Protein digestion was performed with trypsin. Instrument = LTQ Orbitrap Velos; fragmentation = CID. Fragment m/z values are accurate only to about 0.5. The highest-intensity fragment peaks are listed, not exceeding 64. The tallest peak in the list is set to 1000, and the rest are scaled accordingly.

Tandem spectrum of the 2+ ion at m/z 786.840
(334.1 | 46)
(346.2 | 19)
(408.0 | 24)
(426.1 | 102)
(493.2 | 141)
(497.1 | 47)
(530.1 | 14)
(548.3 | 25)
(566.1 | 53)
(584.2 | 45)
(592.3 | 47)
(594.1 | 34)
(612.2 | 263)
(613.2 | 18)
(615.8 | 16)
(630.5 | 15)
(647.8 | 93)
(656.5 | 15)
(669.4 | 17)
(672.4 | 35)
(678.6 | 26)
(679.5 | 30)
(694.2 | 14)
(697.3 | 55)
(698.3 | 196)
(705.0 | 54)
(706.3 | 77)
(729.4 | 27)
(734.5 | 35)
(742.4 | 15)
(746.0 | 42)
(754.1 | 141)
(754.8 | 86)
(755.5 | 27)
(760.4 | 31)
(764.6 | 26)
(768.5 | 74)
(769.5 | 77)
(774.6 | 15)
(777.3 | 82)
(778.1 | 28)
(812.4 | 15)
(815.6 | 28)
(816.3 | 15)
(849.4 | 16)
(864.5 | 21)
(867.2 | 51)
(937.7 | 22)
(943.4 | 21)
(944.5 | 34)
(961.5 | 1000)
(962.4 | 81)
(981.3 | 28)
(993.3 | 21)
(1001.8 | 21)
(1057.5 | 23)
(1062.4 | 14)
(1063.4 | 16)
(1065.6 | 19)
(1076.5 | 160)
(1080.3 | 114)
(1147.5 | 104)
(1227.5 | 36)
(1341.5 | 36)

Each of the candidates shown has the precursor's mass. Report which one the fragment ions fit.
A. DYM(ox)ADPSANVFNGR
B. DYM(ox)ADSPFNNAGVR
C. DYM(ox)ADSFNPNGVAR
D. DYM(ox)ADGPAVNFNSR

A

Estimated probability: 99%
Explained peaks: 961.5 (y9), 612.2 (b5), 1076.5 (y10), 493.2 (y4), 1080.3 (b10), 1147.5 (y11), 426.1 (b3), 647.8 (y12^2), 777.3 (y7), 962.4 (y9 isotope), 706.3 (y6), 867.2 (b8), 497.1 (b4), 592.3 (y5), 584.2 (a5), 1341.5 (b12), 1227.5 (b11), 594.1 (b5-18), 760.4 (y7-17), 778.1 (y7 isotope), 981.3 (b9), 729.4 (y13^2), 408.0 (b3-18), 943.4 (y9-18), 346.2 (y3), 613.2 (b5 isotope)